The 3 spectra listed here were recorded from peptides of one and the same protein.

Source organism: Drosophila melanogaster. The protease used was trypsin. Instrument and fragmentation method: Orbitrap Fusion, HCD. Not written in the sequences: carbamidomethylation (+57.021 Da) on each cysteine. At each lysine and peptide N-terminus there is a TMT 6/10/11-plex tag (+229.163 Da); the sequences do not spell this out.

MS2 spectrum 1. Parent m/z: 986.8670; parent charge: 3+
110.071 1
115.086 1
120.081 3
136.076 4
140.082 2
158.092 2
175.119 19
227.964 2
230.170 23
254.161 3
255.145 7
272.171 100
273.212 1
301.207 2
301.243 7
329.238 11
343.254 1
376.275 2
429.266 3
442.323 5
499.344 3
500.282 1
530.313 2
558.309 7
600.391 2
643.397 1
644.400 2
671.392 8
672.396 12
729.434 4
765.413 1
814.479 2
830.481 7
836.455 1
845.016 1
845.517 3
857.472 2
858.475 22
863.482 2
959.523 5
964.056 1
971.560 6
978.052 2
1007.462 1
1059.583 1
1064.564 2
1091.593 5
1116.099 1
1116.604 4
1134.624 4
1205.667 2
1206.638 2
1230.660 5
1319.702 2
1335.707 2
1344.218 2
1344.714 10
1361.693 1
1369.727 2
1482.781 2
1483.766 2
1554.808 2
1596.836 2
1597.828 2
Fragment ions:
y1: 175.12
y2: 272.17
y4: 500.28
b1: 329.24
b2: 442.32
b3: 499.34
b4: 600.39
b5: 729.43
b6: 858.48
b7: 971.56
b8: 1134.62
b9: 1205.67
b12: 1596.84
b15++: 1116.10
b19++: 1344.22
y1-NH3: 158.09
y2-H2O: 254.16
y2-NH3: 255.15
b8-H2O: 1116.60
b19-NH3++: 1335.71
a1: 301.24
a6: 830.48
Imm-Y: 136.08
tag ion: 230.17
b12 iso1: 1597.83
Call: VLGTEELYAYLDKYNIDLDPR
Match probability: 99%
Other candidates: -

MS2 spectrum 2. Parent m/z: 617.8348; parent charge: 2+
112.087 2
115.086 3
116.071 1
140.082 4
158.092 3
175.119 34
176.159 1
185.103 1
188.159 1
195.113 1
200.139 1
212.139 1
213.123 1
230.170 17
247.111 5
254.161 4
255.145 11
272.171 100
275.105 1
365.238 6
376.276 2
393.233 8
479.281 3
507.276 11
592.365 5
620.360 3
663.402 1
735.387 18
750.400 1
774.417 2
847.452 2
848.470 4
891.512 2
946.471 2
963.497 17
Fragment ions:
y1: 175.12
y2: 272.17
b1: 393.23
b2: 507.28
b3: 620.36
b4: 735.39
b5: 848.47
b6: 963.50
y1-NH3: 158.09
y2-H2O: 254.16
y2-NH3: 255.15
b6-NH3: 946.47
a1: 365.24
a2: 479.28
a3: 592.37
Imm-R-NH3: 112.09
tag ion: 230.17
Call: YNIDLDPR
Match probability: 99%
Other candidates: -

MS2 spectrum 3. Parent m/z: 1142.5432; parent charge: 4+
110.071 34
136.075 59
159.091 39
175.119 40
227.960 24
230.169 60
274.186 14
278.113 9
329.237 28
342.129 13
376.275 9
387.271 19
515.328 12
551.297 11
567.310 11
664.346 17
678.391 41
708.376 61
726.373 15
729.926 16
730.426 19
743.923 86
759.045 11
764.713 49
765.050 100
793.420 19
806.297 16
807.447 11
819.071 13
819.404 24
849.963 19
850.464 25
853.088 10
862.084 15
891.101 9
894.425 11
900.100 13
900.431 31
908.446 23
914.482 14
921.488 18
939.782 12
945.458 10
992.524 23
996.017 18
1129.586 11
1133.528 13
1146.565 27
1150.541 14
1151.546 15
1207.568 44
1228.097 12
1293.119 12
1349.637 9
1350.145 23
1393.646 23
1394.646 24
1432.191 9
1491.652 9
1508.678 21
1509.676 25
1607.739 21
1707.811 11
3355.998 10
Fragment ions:
y1: 175.12
y2: 274.19
y3: 387.27
y4: 515.33
y5: 678.39
y6: 793.42
y7: 908.45
y9: 1150.54
y10: 1207.57
y11: 1393.65
y12: 1508.68
y13: 1607.74
b1: 329.24
b4: 708.38
b5: 807.45
b6: 921.49
b7: 992.52
b8: 1129.59
b9++: 743.92
b11++: 849.96
b12++: 914.48
b13++: 996.02
b13+++: 664.35
b14+++: 726.37
b15++: 1146.57
b15+++: 764.71
b16++: 1228.10
b16+++: 819.07
b17+++: 862.08
b18++: 1349.64
b18+++: 900.10
y9-NH3: 1133.53
y12-NH3: 1491.65
int(NY): 278.11
int(PDE): 342.13
int(PDEYWD): 806.30
Imm-H: 110.07
Imm-Y: 136.08
Imm-W: 159.09
tag ion: 230.17
b15+++ iso1: 765.05
b16+++ iso1: 819.40
b11++ iso1: 850.46
b18+++ iso1: 900.43
y9 iso1: 1151.55
b18++ iso1: 1350.15
y11 iso1: 1394.65
y12 iso1: 1509.68
Call: VYTDVNAHKPDEYWDYENYVVDWGNQDDYQLVR
Match probability: 99%
Other candidates: -

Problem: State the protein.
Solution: Casein kinase II subunit alpha (CkIIalpha, P08181).

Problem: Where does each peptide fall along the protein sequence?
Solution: VYTDVNAHKPDEYWDYENYVVDWGNQDDYQLVR (9-41), VLGTEELYAYLDKYNIDLDPR (246-266), YNIDLDPR (259-266).

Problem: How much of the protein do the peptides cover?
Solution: The protein has 336 residues and they cover 54 of them (16%).